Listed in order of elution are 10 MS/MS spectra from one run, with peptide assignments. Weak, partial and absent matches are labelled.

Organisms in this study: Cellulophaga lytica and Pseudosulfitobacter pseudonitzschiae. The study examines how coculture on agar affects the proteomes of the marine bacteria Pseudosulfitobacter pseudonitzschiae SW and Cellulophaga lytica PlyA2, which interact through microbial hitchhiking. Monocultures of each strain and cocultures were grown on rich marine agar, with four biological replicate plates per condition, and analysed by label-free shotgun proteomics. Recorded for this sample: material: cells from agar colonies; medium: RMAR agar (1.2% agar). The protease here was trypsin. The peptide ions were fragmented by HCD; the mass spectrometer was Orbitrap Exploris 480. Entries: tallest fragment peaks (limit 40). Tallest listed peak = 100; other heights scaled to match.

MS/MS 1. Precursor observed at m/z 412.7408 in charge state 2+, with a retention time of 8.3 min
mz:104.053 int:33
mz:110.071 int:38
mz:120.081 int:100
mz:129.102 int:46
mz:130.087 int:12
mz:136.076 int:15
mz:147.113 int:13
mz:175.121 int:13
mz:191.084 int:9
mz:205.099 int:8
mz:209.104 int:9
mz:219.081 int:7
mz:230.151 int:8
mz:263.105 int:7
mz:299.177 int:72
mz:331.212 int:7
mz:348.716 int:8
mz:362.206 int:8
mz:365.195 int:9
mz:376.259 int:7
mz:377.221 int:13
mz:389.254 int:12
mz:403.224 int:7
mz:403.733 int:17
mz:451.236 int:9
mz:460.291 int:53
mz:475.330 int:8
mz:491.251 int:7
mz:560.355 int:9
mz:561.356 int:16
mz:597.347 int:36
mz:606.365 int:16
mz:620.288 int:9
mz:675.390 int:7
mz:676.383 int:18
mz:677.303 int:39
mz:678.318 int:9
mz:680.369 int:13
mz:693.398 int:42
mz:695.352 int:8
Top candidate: AGVHAITR
Probability correct: 95%
PTMs: none
Chemical formula: C35H61N13O10
Bond coverage: 6 of 7
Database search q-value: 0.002
Protein match: 3-oxoacyl-(Acyl-carrier-protein) reductase (Celly_0302, F0RHM8)
Protein's organism: Cellulophaga lytica
Peak identities:
* 110.071 = imm(H)
* 175.121 = y1
* 299.177 = y5++
* 348.716 = y6++
* 365.195 = b4
* 377.221 = y7++
* 389.254 = y3
* 403.733 = precursor-H2O++
* 460.291 = y4
* 597.347 = y5

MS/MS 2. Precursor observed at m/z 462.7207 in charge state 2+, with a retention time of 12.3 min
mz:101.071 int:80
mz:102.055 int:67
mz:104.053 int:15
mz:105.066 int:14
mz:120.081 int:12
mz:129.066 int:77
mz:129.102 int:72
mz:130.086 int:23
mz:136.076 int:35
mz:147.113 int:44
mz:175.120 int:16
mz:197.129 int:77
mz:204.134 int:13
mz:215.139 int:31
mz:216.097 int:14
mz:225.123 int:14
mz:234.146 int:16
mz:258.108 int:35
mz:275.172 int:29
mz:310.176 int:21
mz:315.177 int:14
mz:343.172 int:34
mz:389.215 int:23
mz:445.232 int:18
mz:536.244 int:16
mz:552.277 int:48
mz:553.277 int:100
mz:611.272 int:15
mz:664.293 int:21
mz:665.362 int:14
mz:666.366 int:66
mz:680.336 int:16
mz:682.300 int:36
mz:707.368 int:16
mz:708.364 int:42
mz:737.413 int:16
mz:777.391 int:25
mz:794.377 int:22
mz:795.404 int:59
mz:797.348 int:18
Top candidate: ELENEYK
Probability correct: 80%
Next best: another sequence or form (confidence 20%)
Peak identities:
* 102.055 = a1
* 129.102 = y1-H2O
* 130.086 = y1-NH3
* 136.076 = imm(Y)
* 147.113 = y1
* 215.139 = a2
* 225.123 = b2-H2O
* 310.176 = y2
* 536.244 = y4-NH3
* 664.293 = y5-H2O
* 682.300 = y5
* 777.391 = y6-H2O
* 795.404 = y6
Apparently also in the isolation window: GAEIYNGAK (2+), giving b2 129.066, b3 258.108, y3 275.172, y4 389.215, y5 552.277, y6 665.362

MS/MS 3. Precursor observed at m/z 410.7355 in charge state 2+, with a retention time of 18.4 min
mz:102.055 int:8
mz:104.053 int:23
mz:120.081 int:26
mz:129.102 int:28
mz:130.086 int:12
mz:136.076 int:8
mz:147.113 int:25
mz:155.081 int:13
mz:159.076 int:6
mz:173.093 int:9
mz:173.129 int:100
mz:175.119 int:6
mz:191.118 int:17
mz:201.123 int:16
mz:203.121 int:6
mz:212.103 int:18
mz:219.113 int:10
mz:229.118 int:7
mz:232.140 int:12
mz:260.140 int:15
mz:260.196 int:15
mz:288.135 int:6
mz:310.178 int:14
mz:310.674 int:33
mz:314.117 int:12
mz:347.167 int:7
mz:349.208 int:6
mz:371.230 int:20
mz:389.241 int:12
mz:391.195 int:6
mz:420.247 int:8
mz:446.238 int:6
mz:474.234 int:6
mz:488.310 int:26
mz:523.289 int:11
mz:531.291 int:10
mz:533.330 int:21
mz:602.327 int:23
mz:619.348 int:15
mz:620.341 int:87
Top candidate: TWIATTK
Probability correct: 80%
Next best: SLPNVYK (confidence 5%); another sequence or form (confidence 15%)
Peak identities (first sequence):
* 129.102 = y1-H2O
* 130.086 = y1-NH3
* 147.113 = y1
* 260.140 = a2
* 288.135 = b2
* 349.208 = y3
* 420.247 = y4
* 533.330 = y5

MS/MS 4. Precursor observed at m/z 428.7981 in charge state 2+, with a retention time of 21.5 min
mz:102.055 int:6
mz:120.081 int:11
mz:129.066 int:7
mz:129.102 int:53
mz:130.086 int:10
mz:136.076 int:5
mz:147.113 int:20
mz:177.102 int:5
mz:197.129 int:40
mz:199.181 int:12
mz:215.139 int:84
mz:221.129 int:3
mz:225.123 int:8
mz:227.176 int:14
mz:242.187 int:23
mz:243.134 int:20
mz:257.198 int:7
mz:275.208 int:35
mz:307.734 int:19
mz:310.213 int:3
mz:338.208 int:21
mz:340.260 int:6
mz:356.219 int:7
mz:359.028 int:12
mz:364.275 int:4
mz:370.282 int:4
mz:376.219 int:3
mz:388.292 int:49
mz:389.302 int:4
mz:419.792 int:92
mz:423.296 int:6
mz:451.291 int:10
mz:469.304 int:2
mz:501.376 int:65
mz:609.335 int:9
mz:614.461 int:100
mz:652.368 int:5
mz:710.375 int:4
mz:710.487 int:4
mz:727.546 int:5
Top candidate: EILLLKK
Probability correct: 95%
PTMs: none
Chemical formula: C41H77N9O10
Bond coverage: 6 of 6
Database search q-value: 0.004
Protein match: histidine kinase (Celly_1239, F0RGN8)
Protein's organism: Cellulophaga lytica
Peak identities:
* 102.055 = a1
* 129.102 = y1-H2O
* 130.086 = y1-NH3
* 147.113 = y1
* 199.181 = int IL-CO
* 215.139 = a2
* 225.123 = b2-H2O
* 227.176 = int IL
* 242.187 = int LK
* 243.134 = b2
* 257.198 = y2-H2O
* 275.208 = y2
* 307.734 = y5++
* 338.208 = b3-H2O
* 340.260 = int ILL
* 356.219 = b3
* 364.275 = y6++
* 370.282 = y3-H2O
* 388.292 = y3
* 419.792 = precursor-H2O++
* 451.291 = b4-H2O
* 469.304 = b4
* 501.376 = y4
* 614.461 = y5
* 710.487 = b6
* 727.546 = y6

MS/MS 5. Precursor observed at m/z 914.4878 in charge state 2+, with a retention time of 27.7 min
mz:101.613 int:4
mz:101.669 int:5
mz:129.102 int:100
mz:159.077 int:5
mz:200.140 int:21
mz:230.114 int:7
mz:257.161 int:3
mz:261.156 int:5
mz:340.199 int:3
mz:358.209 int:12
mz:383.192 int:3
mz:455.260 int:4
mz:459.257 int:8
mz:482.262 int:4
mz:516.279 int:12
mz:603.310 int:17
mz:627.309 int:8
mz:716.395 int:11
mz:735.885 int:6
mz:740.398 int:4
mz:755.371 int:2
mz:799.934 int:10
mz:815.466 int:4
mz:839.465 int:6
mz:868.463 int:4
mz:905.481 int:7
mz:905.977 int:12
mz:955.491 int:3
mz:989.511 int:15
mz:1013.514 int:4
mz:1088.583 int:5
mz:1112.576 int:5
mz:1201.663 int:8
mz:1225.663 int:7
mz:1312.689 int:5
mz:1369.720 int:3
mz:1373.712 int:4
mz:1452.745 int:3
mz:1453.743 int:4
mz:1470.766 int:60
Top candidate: no peptide assigned

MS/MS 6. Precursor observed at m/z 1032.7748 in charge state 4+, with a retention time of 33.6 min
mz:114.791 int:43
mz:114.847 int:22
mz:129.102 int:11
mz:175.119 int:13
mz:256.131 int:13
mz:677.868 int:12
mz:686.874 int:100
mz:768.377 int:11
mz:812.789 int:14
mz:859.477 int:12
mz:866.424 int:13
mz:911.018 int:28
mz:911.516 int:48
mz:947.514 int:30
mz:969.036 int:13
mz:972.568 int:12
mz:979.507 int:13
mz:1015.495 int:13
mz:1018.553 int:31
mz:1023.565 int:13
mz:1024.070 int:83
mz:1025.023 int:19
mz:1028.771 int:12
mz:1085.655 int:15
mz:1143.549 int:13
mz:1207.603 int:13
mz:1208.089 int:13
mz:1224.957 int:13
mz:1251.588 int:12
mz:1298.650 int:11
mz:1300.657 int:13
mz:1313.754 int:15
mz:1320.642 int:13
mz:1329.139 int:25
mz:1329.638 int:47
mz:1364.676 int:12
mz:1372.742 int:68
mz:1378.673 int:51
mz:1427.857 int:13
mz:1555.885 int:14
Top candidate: unidentified

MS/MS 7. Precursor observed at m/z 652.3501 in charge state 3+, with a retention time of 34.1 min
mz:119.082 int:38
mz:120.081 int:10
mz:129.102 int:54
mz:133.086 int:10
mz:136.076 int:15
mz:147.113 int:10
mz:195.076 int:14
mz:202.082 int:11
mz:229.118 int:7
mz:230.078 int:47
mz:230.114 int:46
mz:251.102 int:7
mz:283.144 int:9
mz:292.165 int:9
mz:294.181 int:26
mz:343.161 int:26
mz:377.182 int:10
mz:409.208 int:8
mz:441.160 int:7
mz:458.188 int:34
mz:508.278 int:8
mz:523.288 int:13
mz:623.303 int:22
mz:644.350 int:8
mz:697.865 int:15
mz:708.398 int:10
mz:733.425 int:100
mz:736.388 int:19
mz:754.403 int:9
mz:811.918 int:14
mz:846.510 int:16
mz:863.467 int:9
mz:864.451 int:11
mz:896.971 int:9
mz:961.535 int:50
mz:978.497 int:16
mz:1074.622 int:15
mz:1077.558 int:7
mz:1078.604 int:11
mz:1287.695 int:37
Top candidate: TGAQIKDYTVAPIFM[+15.9949]VGK
Probability correct: 55%
Next best: another sequence or form (confidence 45%)
Peak identities:
* 120.081 = imm(F)
* 129.102 = y1-H2O
* 136.076 = imm(Y)
* 147.113 = y1
* 230.114 = b3
* 863.467 = y15++
* 978.497 = b9
* 1077.558 = b10
* 1078.604 = y10

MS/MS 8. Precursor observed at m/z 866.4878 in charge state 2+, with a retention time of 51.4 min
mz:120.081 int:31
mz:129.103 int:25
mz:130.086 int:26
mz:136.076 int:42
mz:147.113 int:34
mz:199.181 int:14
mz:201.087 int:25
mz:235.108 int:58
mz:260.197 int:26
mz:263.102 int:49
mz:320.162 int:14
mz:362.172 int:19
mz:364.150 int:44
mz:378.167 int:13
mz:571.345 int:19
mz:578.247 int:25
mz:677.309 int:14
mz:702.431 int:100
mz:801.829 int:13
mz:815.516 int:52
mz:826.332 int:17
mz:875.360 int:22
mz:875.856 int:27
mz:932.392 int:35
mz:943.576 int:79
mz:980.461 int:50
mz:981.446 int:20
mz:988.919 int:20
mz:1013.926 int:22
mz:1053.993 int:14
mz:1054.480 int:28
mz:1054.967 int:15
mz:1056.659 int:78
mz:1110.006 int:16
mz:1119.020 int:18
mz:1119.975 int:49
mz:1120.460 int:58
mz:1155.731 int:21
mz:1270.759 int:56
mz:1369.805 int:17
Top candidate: unknown

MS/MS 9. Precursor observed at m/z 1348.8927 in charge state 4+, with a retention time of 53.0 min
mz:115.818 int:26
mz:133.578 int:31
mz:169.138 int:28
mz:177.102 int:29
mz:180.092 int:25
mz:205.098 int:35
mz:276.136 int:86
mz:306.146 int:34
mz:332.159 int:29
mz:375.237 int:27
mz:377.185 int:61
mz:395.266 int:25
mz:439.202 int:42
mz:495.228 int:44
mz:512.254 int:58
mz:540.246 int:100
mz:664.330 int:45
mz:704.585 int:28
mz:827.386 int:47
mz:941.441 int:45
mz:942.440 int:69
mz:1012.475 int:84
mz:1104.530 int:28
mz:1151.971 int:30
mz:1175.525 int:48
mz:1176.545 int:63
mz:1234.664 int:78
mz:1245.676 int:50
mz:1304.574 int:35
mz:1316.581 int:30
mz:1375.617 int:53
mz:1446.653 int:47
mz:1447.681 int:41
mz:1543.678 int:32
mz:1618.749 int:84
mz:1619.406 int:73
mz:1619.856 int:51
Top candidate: no peptide assigned

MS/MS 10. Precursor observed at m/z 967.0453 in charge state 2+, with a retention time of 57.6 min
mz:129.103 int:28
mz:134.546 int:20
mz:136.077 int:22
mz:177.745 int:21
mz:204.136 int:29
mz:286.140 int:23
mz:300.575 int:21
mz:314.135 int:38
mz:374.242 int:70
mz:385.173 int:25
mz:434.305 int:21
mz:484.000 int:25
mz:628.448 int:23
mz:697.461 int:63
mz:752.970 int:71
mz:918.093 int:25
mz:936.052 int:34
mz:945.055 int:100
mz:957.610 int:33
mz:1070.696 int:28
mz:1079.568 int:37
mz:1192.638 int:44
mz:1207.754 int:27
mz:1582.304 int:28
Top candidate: no confident match